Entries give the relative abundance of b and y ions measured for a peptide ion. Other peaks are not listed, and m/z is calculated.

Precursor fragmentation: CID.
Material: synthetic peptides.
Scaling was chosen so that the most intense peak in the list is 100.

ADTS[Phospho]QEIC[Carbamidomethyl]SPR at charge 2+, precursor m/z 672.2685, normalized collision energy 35
272.172|25 [y2+];
288.119|6 [b3+];
359.204|66 [y3+];
381.184|2 [y6++];
445.213|1 [y7++];
455.117|5 [b4+];
519.234|100 [y4+];
528.713|3 [y8++];
579.236|41 [y9++];
583.176|15 [b5+];
632.318|63 [y5+];
636.750|23 [y10++];
712.219|13 [b6+];
761.361|28 [y6+];
825.303|15 [b7+];
889.420|7 [y7+];
985.333|15 [b8+];
1056.418|5 [y8+];
1072.365|6 [b9+];
1157.466|1 [y9+];
1169.418|1 [b10+]

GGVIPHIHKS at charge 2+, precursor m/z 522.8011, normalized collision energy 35
214.119|30 [b3+];
234.145|8 [y2+];
311.177|5 [y5++];
327.203|12 [b4+];
359.703|13 [y6++];
371.204|9 [y3+];
406.232|3 [b8++];
416.245|15 [y7++];
424.255|3 [b5+];
465.780|11 [y8++];
470.280|94 [b9++];
484.288|7 [y4+];
494.290|44 [y9++];
561.314|4 [b6+];
621.347|4 [y5+];
674.398|12 [b7+];
718.399|100 [y6+];
811.457|17 [b8+];
831.484|4 [y7+];
939.552|3 [b9+]

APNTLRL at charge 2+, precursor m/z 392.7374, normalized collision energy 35
169.097|8 [b2+];
283.140|2 [b3+];
288.203|5 [y2+];
308.692|6 [y5++];
327.190|17 [b6++];
357.219|100 [y6++];
384.188|40 [b4+];
401.287|10 [y3+];
497.272|1 [b5+];
502.335|13 [y4+];
616.378|35 [y5+];
653.373|2 [b6+];
713.430|2 [y6+]

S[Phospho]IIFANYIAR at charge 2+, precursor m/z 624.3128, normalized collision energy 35
246.156|11 [y2+];
281.090|10 [b2+];
359.240|10 [y3+];
394.174|48 [b3+];
427.730|1 [y7++];
484.272|18 [y8++];
522.303|13 [y4+];
541.242|13 [b4+];
612.279|7 [b5+];
636.346|21 [y5+];
707.383|39 [y6+];
726.322|2 [b6+];
854.452|100 [y7+];
889.386|2 [b7+];
967.536|18 [y8+];
1002.470|3 [b8+];
1073.507|2 [b9+]

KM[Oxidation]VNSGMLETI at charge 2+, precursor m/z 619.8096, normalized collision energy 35
233.150|39 [y2+];
276.138|2 [b2+];
362.192|8 [y3+];
375.206|8 [b3+];
439.217|6 [b8++];
475.276|11 [y4+];
489.249|11 [b4+];
503.738|32 [b9++];
554.262|100 [b10++];
576.281|9 [b5+];
606.317|3 [y5+];
633.302|3 [b6+];
663.338|3 [y6+];
750.370|6 [y7+];
764.343|34 [b7+];
864.413|8 [y8+];
877.427|33 [b8+];
963.482|3 [y9+];
1006.470|77 [b9+];
1107.517|7 [b10+];
1110.517|10 [y10+]

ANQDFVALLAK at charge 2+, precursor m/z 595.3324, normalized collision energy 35
186.087|9 [b2+];
218.150|29 [y2+];
314.146|14 [b3+];
331.234|52 [y3+];
381.250|1 [y7++];
429.173|21 [b4+];
438.763|1 [y8++];
444.318|37 [y4+];
502.792|61 [y9++];
515.355|85 [y5+];
559.814|34 [y10++];
576.241|26 [b5+];
614.424|69 [y6+];
675.310|20 [b6+];
746.347|14 [b7+];
761.492|70 [y7+];
859.431|26 [b8+];
876.519|100 [y8+];
972.515|35 [b9+];
1004.578|67 [y9+];
1043.552|20 [b10+]

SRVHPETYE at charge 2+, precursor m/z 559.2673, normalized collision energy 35
244.140|1 [b2+];
311.124|11 [y2+];
343.209|2 [b3+];
353.685|4 [b6++];
404.209|22 [b7++];
412.171|7 [y3+];
437.701|1 [y7++];
480.268|100 [b4+];
485.741|42 [b8++];
541.214|12 [y4+];
577.320|3 [b5+];
638.267|70 [y5+];
706.363|17 [b6+];
775.326|2 [y6+];
807.411|10 [b7+];
874.394|2 [y7+];
970.474|3 [b8+]

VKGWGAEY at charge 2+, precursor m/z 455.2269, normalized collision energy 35
182.081|54 [y1+];
228.171|13 [b2+];
285.192|1 [b3+];
311.124|9 [y2+];
364.690|12 [b7++];
382.161|3 [y3+];
439.182|13 [y4+];
471.271|15 [b4+];
528.293|4 [b5+];
599.330|21 [b6+];
625.262|3 [y5+];
682.283|29 [y6+];
728.373|100 [b7+];
810.378|11 [y7+]

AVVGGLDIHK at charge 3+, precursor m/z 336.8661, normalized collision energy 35
171.113|15 [b2+];
199.132|1 [y3++];
270.181|1 [b3+];
370.208|12 [y7++];
419.743|100 [y8++];
469.277|4 [y9++]

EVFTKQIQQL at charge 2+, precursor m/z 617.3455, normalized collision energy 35
229.118|13 [b2+];
260.160|41 [y2+];
376.187|7 [b3+];
388.219|41 [y3+];
423.740|4 [b7++];
429.756|7 [y7++];
477.234|12 [b4+];
487.769|8 [b8++];
501.303|9 [y4+];
503.290|45 [y8++];
551.798|100 [b9++];
552.824|36 [y9++];
605.329|10 [b5+];
629.362|13 [y5+];
733.388|9 [b6+];
757.457|30 [y6+];
846.472|58 [b7+];
858.504|31 [y7+];
974.531|82 [b8+];
1005.573|41 [y8+];
1102.589|4 [b9+]

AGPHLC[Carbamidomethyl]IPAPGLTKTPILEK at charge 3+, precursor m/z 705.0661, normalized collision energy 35
226.119|2 [b3+];
251.665|1 [y4++];
276.155|4 [y2+];
318.650|2 [b6++];
350.716|2 [y6++];
363.178|4 [b4+];
375.192|2 [b7++];
389.239|8 [y3+];
414.763|2 [y7++];
423.718|9 [b8++];
459.237|2 [b9++];
465.287|3 [y8++];
476.262|14 [b5+];
502.324|5 [y4+];
507.763|9 [b10++];
521.829|5 [y9++];
536.274|13 [b11++];
550.340|9 [y10++];
592.816|11 [b12++];
599.376|100 [y5+];
634.385|10 [y12++];
636.292|8 [b6+];
643.340|8 [b13++];
682.911|25 [y13++];
700.424|2 [y6+];
739.453|7 [y14++];
749.376|34 [b7+];
757.911|4 [b15++];
806.437|4 [b16++];
819.468|22 [y15++];
828.519|16 [y7+];
846.429|3 [b8+];
862.979|7 [b17++];
876.010|20 [y16++];
917.466|57 [b9+];
919.521|17 [b18++];
929.567|23 [y8+];
944.540|10 [y17++];
984.043|17 [b19++];
993.066|7 [y18++];
1014.519|2 [b10+];
1021.577|1 [y19++];
1042.651|4 [y9+];
1071.540|8 [b11+];
1099.672|8 [y10+];
1184.625|9 [b12+];
1196.725|16 [y11+];
1267.762|3 [y12+];
1285.672|6 [b13+];
1364.815|4 [y13+]

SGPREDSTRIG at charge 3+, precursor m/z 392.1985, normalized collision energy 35
145.061|6 [b2+];
264.132|1 [b5++];
267.156|2 [y5++];
321.646|10 [b6++];
365.162|4 [b7++];
446.272|9 [y4+];
467.241|2 [y8++];
493.736|9 [b9++];
515.767|100 [y9++];
527.257|2 [b5+];
533.304|10 [y5+];
544.278|8 [y10++];
550.278|1 [b10++];
642.284|2 [b6+]

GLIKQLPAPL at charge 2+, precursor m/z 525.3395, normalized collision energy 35
171.113|1 [b2+];
229.155|59 [y2+];
284.197|4 [b3+];
300.192|3 [y3+];
397.245|43 [y4+];
411.266|7 [b8++];
412.292|6 [b4+];
440.287|10 [y8++];
459.792|16 [b9++];
496.829|4 [y9++];
510.329|9 [y5+];
540.350|3 [b5+];
638.387|2 [y6+];
653.434|53 [b6+];
750.487|5 [b7+];
766.482|8 [y7+];
821.524|100 [b8+];
879.566|4 [y8+]

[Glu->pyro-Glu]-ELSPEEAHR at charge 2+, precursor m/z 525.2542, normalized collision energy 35
175.119|8 [y1+];
225.123|1 [b2+];
312.178|24 [y2+];
369.680|100 [y6++];
383.215|29 [y3+];
409.208|2 [b4+];
413.196|32 [y7++];
512.258|29 [y4+];
538.251|3 [b5+];
641.300|14 [y5+];
667.293|3 [b6+];
738.330|22 [b7+];
825.385|2 [y7+];
875.389|9 [b8+]